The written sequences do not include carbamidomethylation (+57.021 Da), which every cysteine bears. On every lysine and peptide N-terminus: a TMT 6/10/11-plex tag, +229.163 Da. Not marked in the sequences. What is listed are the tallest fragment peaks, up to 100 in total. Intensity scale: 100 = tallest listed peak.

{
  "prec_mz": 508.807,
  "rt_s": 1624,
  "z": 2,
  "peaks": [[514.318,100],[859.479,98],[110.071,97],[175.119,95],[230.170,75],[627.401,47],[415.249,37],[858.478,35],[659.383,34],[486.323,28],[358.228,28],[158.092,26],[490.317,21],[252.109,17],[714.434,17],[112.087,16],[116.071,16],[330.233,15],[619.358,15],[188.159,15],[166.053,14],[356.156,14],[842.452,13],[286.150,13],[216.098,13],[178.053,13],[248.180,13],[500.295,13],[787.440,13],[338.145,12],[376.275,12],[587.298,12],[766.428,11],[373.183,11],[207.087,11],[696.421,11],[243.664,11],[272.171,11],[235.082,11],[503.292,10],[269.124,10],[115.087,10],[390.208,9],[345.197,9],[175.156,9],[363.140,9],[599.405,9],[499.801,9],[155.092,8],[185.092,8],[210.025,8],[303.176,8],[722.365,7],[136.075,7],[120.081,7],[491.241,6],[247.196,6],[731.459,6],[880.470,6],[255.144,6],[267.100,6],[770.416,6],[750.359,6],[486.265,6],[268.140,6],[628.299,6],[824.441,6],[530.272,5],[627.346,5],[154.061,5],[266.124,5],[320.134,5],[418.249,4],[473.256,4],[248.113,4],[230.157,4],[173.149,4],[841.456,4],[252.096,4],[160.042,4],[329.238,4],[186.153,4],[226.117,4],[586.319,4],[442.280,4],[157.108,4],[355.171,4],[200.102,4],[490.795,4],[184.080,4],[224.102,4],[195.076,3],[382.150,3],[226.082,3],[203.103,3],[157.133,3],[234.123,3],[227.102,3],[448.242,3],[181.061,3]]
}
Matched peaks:
112.087: R-NH3 immonium
157.108: y1-H2O
158.092: y1-NH3
175.119: y1
230.170: tag ion
286.150: y2-NH3
303.176: y2
330.233: a1
358.228: b1
373.183: y3-NH3
390.208: y3
415.249: b2
486.265: y4-NH3
486.323: a3
499.801: precursor-H2O(2+)
500.295: precursor-NH3(2+)
503.292: y4
514.318: b3
599.405: a4
627.401: b4
659.383: y6
696.421: b5-H2O
714.434: b5
Best match: QGVISQR
Probability: 99%
Runners-up: -
Modifications: only the fixed ones; Formula: C40[13C]4H78N13[15N]O13; Theoretical neutral mass: 1015.5977 Da; Intensity explained: 44%; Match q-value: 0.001; Neutral mass: 1015.599 Da; Order not fixed by the main ion series: none

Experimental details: Digested with trypsin.